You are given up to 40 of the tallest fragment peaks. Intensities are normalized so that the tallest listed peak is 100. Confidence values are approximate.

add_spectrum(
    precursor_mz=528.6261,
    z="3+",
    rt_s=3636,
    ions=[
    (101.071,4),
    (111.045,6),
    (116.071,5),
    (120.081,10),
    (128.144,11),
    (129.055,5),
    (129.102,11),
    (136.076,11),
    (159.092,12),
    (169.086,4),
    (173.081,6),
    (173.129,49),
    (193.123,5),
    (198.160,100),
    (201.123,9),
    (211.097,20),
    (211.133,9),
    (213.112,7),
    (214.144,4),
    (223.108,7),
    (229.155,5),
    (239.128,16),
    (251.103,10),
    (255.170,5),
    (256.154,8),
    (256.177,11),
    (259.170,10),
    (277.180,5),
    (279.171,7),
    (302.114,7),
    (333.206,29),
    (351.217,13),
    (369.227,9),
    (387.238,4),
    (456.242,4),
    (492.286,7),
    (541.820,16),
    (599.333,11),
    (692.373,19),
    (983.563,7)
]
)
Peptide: TVWDVGGQDKIRPL
Probability: 90%
Mods: none; Elemental formula: C71H114N20O21; Error: +6.1 ppm; Matched intensity: 28%; Bond coverage: 5 of 13; Observed mass: 1582.856 Da; Order not fixed by the main ion series: T1-V2, G6-R12, P13-L14
Annotation:
| m/z | ion |
|---|---|
| 229.16 | y2 |
| 983.56 | y9 |
| 492.29 | y9++ |
| 541.82 | y10++ |
| 599.33 | y11++ |
| 692.37 | y12++ |
| 201.12 | b2 |
| 173.13 | a2 |
| 101.07 | Imm-Q |
| 159.09 | Imm-W |

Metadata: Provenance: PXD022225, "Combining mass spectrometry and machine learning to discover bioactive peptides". This sample is of Mus musculus origin. Sample conditions: material: brain; strain: C57BL/KS; genotype: Lepr db/+; health: lean control; time: age 15 weeks. Enzyme field: none; sample not digested. The spectra were recorded with HCD fragmentation.